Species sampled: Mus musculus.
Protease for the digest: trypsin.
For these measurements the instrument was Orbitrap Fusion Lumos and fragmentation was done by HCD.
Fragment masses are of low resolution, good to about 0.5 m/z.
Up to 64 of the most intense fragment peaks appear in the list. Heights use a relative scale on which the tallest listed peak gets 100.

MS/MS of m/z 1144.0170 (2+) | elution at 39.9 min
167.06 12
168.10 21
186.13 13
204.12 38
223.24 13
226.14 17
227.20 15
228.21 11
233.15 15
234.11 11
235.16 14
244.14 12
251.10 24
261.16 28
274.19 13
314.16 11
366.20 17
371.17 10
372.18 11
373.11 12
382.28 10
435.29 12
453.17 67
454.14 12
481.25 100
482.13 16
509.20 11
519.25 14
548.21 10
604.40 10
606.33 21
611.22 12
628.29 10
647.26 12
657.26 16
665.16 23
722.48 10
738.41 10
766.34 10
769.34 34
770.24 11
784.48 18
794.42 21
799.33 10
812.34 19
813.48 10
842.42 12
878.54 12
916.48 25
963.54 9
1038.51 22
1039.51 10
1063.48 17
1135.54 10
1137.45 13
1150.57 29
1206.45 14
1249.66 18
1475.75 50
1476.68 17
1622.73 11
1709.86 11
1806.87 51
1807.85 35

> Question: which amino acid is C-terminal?
K, that is, lysine.

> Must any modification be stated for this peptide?
No, none to report.

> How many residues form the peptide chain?
Residues: 19.

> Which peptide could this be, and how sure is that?
DDLHPSFPEVSFFYSEENK
Probability: 0.99

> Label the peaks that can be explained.
244.14: y2-NH3 | 261.16: y2 | 372.18: y3-H2O | 453.17: a4 | 481.25: b4 | 482.13: b4 M+1 | 519.25: y4 | 606.33: y5 | 647.26: b6-H2O | 738.41: y12^2 | 769.34: y6 | 770.24: y6 M+1 | 784.48: a7 | 794.42: b7-H2O | 812.34: b7 | 813.48: b7 M+1 | 916.48: y7 | 1038.51: b9 | 1039.51: b9 M+1 | 1063.48: y8 | 1137.45: b10 | 1150.57: y9 | 1249.66: y10 | 1475.75: y12 | 1476.68: y12 M+1 | 1622.73: y13 | 1709.86: y14 | 1806.87: y15 | 1807.85: y15 M+1

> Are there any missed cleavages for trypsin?
The peptide contains none.

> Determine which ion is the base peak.
What appears at m/z 481.25 is b4, namely the first 4 residues (DDLH), charge 1+.

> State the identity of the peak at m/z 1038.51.
m/z 1038.51, ion b9, the first 9 residues (DDLHPSFPE), charge 1+.

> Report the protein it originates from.
Insulin receptor (Insr, P15208), residues 1282 to 1300.